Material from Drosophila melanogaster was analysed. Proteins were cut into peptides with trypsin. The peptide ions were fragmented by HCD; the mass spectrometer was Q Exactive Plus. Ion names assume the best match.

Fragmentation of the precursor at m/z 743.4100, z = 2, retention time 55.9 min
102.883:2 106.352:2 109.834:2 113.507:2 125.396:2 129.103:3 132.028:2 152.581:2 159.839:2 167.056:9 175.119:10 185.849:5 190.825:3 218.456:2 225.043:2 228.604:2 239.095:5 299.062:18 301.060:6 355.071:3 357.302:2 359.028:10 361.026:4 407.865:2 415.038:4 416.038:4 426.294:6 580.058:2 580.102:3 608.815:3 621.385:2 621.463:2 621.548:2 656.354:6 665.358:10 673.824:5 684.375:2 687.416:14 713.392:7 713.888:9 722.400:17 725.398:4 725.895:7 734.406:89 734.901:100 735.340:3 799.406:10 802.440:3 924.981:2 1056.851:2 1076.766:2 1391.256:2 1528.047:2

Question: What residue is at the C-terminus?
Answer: Arginine, i.e. R.

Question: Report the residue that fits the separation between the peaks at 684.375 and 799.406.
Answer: The gap equals 115.031 and corresponds to aspartate (D), which has a residue mass of 115.027.

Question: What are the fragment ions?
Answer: 175.119 y1 +R | 687.416 y7 | 802.440 y8 +D | 608.815 y11^2 +REE | 665.358 y12^2 +L | 426.294 b3 +RLR | 684.375 b5 +EE | 799.406 b6 +D | 656.354 b12^2 | 734.406 precursor-H2O^2 | 734.901 precursor-NH3^2

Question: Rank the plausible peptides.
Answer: RLREEDGAVVSVR
Confidence: very high

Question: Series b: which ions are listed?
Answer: b3, b5, b6 and b12.